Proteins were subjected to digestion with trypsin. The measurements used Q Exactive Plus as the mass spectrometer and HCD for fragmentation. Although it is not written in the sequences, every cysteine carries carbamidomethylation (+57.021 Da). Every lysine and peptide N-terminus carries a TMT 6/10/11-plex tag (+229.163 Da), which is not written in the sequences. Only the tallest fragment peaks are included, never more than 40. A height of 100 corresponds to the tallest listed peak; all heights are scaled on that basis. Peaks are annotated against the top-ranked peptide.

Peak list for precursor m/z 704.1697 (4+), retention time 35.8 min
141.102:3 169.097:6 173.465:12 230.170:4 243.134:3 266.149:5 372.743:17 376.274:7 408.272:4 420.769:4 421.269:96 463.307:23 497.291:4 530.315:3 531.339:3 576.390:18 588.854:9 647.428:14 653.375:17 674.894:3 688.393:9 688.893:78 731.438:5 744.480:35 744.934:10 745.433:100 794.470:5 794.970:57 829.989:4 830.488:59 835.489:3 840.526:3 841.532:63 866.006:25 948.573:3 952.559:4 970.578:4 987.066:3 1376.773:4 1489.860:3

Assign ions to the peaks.
internal-PA-CO (141.102) | internal-PA (169.097) | cleaved tag (230.170) | internal-LE (243.134) | internal-PPA (266.149) | y5++ (372.743) | y1+ (376.274) | b3++ (408.272) | y6++ (421.269) | y2+ (463.307) | b5++ (531.339) | y3+ (576.390) | b6++ (588.854) | y4+ (647.428) | b7++ (653.375) | b8++ (688.893) | y5+ (744.480) | b9++ (745.433) | b10++ (794.970) | b11++ (830.488) | y6+ (841.532) | b12++ (866.006) | y7-H2O+ (952.559) | y7+ (970.578) | b14++ (987.066) | b8+ (1376.773) | b9+ (1489.860)

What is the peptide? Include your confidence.
LKDVFDEAIVAALEPPALSK
How sure: 99%

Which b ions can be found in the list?
b3, b5, b6, b7, b8, b9, b10, b11, b12 and b14.